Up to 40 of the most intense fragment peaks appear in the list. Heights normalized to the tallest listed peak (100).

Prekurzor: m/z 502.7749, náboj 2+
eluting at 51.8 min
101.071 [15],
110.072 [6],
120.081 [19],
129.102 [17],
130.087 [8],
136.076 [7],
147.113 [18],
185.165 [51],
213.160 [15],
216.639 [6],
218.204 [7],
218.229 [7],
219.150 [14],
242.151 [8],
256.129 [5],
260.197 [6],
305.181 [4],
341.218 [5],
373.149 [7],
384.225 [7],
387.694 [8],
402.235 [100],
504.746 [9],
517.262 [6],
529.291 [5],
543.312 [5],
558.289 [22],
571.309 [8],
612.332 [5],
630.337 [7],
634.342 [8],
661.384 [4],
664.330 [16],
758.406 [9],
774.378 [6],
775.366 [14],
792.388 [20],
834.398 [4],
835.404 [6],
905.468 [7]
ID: VLQFDPGTK (very high, 99%)
Mods: none; Chemical formula: C46H73N11O14; Precursor mass error: +1.4 ppm; Explained intensity: 70%; Bond coverage: 7 of 8; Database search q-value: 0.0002; Source protein: Glutamate receptor ionotropic, NMDA 1 (Grin1, P35438); Protein positions: 194-202; Protein's organism: Mus musculus; Precursor neutral mass: 1003.535 Da; Residues whose order the peaks leave open: G7-T8
Matched peaks: 101.071 = Q immonium | 120.081 = F immonium | 129.102 = y1-18 | 130.087 = y1-17 | 147.113 = y1 | 185.165 = a2 | 213.160 = b2 | 242.151 = LQ internal | 256.129 = PGT internal | 305.181 = y3 | 341.218 = b3 | 384.225 = y4-18 | 387.694 = y7-18^2 | 402.235 = y4 | 517.262 = y5 | 664.330 = y6 | 774.378 = y7-18 | 775.366 = y7-17 | 792.388 = y7 | 905.468 = y8

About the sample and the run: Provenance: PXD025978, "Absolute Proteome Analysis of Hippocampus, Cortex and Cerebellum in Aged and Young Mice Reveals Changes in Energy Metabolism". Source species: Mus musculus. Conditions of this sample: strain: C57BL/10J; extract: SDS lysate, MED FASP LysC and trypsin digest. enzyme=trypsin. Instrument: Q Exactive HF; fragmentation: HCD.